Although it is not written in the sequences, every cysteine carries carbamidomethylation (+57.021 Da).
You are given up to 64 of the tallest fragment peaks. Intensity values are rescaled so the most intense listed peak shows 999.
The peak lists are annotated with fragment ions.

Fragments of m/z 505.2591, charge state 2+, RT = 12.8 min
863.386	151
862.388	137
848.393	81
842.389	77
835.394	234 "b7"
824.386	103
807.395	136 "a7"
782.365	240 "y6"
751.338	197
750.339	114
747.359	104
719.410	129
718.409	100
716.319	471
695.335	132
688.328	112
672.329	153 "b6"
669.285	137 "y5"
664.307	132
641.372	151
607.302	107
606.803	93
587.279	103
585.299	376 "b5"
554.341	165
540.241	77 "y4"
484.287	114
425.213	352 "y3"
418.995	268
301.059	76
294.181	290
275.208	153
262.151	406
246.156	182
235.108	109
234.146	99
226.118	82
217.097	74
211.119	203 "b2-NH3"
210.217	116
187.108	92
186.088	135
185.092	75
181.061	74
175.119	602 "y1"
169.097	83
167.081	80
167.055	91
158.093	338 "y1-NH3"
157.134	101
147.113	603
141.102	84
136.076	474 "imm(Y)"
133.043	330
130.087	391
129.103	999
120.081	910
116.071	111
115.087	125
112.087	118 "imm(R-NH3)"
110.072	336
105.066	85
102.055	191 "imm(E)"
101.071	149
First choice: ARLEDSYR (0.99)
Mods: none
Elemental formula: C42H68N14O15
Matched intensity: 28%
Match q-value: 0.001
Source protein: Spectrin alpha chain, non-erythrocytic 1-like (LOC116308157, A0A6P8J9G7)
Location: 358-365

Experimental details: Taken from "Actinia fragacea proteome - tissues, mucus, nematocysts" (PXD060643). The analysed material came from Actinia fragacea. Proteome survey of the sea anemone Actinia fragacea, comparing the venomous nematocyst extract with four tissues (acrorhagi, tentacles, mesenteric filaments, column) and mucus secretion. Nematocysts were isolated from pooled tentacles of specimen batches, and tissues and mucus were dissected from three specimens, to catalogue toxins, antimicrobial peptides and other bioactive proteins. Sample conditions: extract: SDT buffer protein extract, trypsin digest. Protease for the digest: trypsin. The fragmentation method was HCD, and the measurements were made on Q Exactive HF.